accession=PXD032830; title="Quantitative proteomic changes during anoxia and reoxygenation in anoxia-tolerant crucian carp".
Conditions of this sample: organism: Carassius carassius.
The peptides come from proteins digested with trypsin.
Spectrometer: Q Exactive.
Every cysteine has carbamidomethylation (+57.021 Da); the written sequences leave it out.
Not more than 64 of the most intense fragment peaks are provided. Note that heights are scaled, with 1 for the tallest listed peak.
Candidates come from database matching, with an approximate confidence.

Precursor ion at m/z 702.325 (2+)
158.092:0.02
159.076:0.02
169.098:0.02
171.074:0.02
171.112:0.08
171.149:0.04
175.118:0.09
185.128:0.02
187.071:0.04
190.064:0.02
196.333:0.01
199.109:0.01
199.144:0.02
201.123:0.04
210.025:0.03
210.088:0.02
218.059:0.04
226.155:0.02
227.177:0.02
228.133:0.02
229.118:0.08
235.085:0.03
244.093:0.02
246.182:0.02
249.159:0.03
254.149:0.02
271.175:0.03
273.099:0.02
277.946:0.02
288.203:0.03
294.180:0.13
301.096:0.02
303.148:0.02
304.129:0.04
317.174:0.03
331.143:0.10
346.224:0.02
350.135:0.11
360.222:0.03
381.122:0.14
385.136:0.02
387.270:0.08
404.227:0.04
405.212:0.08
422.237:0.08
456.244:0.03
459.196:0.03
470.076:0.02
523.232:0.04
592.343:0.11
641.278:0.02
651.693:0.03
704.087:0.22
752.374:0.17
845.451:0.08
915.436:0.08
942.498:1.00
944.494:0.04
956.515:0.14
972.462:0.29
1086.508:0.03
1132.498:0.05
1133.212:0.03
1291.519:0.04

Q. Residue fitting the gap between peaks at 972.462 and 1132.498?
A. The interval measures 160.036 and matches cysteine (C) with carbamidomethylation, residue mass 160.031.

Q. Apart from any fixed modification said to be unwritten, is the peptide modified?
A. None.

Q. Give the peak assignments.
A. y2 +FK 294.180, y3 +Q 422.237, y5 +GL 592.343, y6 +C 752.374, y7 +Y 915.436, y8 +G 972.462, y9 +C 1132.498, b2 +IG 171.112, y3-18 404.227, y3-17 405.212, b3-18 254.149, internal CGL 331.143, internal CGY 381.122

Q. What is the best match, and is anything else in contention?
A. IGTCGYCGLQFK (99%)
Looks chimeric with: ADYIPSQQDVLR [z=2] - y1 175.118, b2 187.071, y2 288.203, b3 350.135, y3 387.270, y7 845.451, y8 942.498